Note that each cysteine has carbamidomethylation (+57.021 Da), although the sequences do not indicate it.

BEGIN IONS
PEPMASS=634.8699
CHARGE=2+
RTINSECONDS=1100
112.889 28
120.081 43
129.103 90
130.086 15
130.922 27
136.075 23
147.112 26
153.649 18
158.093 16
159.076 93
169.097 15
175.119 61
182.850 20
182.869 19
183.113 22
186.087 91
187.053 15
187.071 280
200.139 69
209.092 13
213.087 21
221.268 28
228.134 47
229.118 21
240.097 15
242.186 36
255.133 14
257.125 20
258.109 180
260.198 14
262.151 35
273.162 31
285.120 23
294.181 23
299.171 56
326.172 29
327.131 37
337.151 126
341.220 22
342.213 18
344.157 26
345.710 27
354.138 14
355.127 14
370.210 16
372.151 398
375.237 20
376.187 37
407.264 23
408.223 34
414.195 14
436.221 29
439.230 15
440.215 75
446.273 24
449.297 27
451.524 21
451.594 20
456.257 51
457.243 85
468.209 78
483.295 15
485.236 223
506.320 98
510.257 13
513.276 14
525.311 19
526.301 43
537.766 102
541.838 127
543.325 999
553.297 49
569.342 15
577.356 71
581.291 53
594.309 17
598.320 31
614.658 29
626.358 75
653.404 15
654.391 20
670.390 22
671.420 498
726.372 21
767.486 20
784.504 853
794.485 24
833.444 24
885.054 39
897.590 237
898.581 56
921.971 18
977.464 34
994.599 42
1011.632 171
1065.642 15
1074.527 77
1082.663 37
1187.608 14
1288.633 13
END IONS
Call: DAANILKPALSR
Match confidence: confident, 99%
Not ruled out: none in contention
Modified residues: none | Chemical formula: C55H97N17O17 | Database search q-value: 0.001 | Protein match: Heat shock protein 104 (HSP104, P31539) | Taxon: Saccharomyces cerevisiae | Precursor neutral mass: 1267.725 Da | Cleavage: one end was not made by the enzyme | Order not fixed by the main ion series: none
Matched peaks: 543.325 y5+; 784.504 y7+; 671.420 y6+; 372.151 b4+; 187.071 b2+; 897.590 y8+; 485.236 b5+; 258.109 b3+; 1011.632 y9+; 541.838 y10++; 506.320 y9++; 159.076 a2+; 186.087 internal AN; 457.243 a5+; 468.209 b5-NH3+; 626.358 p-NH3++; 577.356 y11++; 200.139 internal NI-CO; 175.119 y1+; 299.171 internal ANI; 581.291 b6-NH3+; 228.134 internal NI; 526.301 y5-NH3+; 994.599 y9-NH3+; 1082.663 y10+; 242.186 internal LK; 262.151 y2+; 598.320 b6+; 449.297 y8++; 344.157 a4+; 446.273 y4+; 341.220 internal NIL; 375.237 y3+; 257.125 internal AAN; 767.486 y7-NH3+; 654.391 y6-NH3+; 525.311 y5-H2O+; 370.210 internal AANI; 158.093 y1-NH3+; 653.404 y6-H2O+; 169.097 internal PA; 1065.642 y10-NH3+; 240.097 b3-H2O+; 355.127 b4-NH3+; 354.138 b4-H2O+

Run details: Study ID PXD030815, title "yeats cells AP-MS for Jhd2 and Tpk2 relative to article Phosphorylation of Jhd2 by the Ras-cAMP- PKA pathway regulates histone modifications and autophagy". Taxonomy: Saccharomyces cerevisiae. The study asks how glucose availability, via the Ras-cAMP-PKA pathway, regulates histone H3K4 trimethylation through phosphorylation of the demethylase Jhd2 by the PKA subunit Tpk2. Affinity purification-mass spectrometry of tagged Jhd2 and Tpk2 from yeast was used to find interacting proteins and to map Jhd2 phosphorylation sites (S321, S340). Experimental condition: material: affinity-purified protein complexes from cell lysate; medium: YPD rich medium; time: grown to OD600 1.0; extract: anti-FLAG or IgG bead affinity purification, on-bead trypsin digest. The protease used was trypsin. Precursors were fragmented using HCD; instrument: Q Exactive HF.